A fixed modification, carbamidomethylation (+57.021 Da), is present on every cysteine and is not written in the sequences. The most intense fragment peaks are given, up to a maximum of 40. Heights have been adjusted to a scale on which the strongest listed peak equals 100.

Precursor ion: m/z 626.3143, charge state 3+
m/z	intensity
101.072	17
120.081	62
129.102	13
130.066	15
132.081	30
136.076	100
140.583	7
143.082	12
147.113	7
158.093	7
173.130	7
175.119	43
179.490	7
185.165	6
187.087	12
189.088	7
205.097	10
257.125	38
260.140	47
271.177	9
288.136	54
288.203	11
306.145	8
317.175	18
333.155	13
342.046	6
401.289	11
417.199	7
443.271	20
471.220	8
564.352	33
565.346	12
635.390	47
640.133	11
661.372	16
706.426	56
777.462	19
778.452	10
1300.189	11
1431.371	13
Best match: TWFGQYTDTAAAYLLR - firm
Mods: none
Bonds covered: 8 of 15
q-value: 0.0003
Stretches of unproven order: T1-W2, F3-T9
Peak assignments: 101.072 is imm(Q), 120.081 is imm(F), 136.076 is imm(Y), 143.082 is AA internal, 158.093 is y1-NH3, 175.119 is y1, 205.097 is FG internal, 260.140 is a2, 271.177 is y2-NH3, 288.136 is b2, 288.203 is y2, 306.145 is AAY internal, 333.155 is FGQ internal, 401.289 is y3, 417.199 is b3-H2O, 564.352 is y4, 635.390 is y5, 706.426 is y6, 777.462 is y7

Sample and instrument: Protease for the digest: trypsin. Measurements were performed with Q Exactive as the instrument.